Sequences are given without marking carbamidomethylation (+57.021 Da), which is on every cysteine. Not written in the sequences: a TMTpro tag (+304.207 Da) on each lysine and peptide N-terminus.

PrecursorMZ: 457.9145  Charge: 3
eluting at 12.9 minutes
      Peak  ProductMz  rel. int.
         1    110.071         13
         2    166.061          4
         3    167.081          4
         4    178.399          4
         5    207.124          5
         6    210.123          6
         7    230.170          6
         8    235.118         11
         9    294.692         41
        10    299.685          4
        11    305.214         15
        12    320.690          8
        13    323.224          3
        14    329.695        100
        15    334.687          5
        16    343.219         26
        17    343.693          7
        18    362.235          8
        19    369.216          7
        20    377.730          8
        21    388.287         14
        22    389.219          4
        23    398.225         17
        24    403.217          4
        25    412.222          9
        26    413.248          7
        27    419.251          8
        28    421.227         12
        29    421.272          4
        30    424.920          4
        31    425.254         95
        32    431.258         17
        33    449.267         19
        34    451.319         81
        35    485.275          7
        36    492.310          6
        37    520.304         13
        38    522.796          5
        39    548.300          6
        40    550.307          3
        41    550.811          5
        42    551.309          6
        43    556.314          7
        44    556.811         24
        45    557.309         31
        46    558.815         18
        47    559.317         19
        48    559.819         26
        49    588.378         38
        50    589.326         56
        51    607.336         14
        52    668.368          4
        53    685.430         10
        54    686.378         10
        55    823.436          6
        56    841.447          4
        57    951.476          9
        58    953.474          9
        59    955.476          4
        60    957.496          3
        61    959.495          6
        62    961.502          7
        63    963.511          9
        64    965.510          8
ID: GSAS(ph)PHK
Estimated confidence: very strong
Mods: phosphorylation on S4; Formula: C44[13C]14H97N12[15N]4O19P; Calculated mass: 1370.7205 Da; Precursor error: +0.9 ppm; Matched intensity: 52%; Bond coverage: 6 of 6; Species: Homo sapiens
Ion assignments:
110.07,imm H
207.12,internal-PH-CO
235.12,internal-PH
294.69,y_2++
305.21,cleaved tag
343.22,y_3++
362.24,b_1
377.73,y_4-H3PO4++
412.22,b_6-H3PO4++
413.25,y_5-H3PO4++
421.27,a_2
425.25,prec-H3PO4+++
431.26,b_2-H2O
449.27,b_2
451.32,y_1
492.31,a_3
520.30,b_3
588.38,y_2
589.33,b_4-H3PO4
685.43,y_3
686.38,b_5-H3PO4
823.44,b_6-H3PO4

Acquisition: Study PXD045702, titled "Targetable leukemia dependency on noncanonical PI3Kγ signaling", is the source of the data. Biological source: Homo sapiens. Conditions of this sample: extract: phosphopeptide enrichment (Fe-NTA). The peptides come from proteins digested with trypsin. How were the spectra acquired? On Orbitrap Fusion Lumos, using HCD.